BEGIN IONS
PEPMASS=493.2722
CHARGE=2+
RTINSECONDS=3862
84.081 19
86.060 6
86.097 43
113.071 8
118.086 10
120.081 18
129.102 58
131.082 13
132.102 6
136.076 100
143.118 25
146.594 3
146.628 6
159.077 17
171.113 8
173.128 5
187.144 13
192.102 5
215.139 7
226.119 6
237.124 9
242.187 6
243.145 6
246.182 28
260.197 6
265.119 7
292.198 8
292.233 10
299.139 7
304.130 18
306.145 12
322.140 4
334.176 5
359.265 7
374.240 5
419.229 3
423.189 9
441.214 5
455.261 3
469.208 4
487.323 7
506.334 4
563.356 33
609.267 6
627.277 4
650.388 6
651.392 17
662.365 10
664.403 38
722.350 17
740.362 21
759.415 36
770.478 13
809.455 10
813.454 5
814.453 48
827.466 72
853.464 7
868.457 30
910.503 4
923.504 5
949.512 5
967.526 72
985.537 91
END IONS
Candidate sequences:
1. GTYTGFIKV | 0.99
Elemental formula: C47H72N10O13; Protein: Ras association domain-containing protein 5 (RASSF5, Q8WWW0); Neutral mass: 984.530 Da; Order taken from the database: G1-T2
Fragment annotation: 136.08 -> immonium Y, 985.54 -> p, 827.47 -> y7, 86.10 -> immonium L/I, 664.40 -> y6, 563.36 -> y5, 868.46 -> b8, 246.18 -> y2, 740.36 -> b7, 84.08 -> immonium K-NH3, 120.08 -> immonium F, 304.13 -> b3-H2O, 722.35 -> b7-H2O, 159.08 -> b2, 131.08 -> a2, 306.15 -> internal-TGF, 118.09 -> y1, 809.46 -> y7-H2O, 237.12 -> internal-TY-CO, 423.19 -> b4, 265.12 -> internal-TY, 359.27 -> y3, 242.19 -> internal-IK, 609.27 -> b6-H2O, 627.28 -> b6, 506.33 -> y4, 910.50 -> y8-H2O, 322.14 -> b3, 469.21 -> internal-YTGF, 419.23 -> internal-TGFI

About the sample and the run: Sample: Homo sapiens. Experimental condition: run type: fraction series; strain: SK-N-MC expressing HLA-A*02:01; material: cells; health: Ewing sarcoma; treatment: untreated; extract: HLA class I peptides (bb7.2 immunoprecipitation); fraction: 3. Which protease was used? None; the peptides were measured undigested. Acquired on Orbitrap Fusion.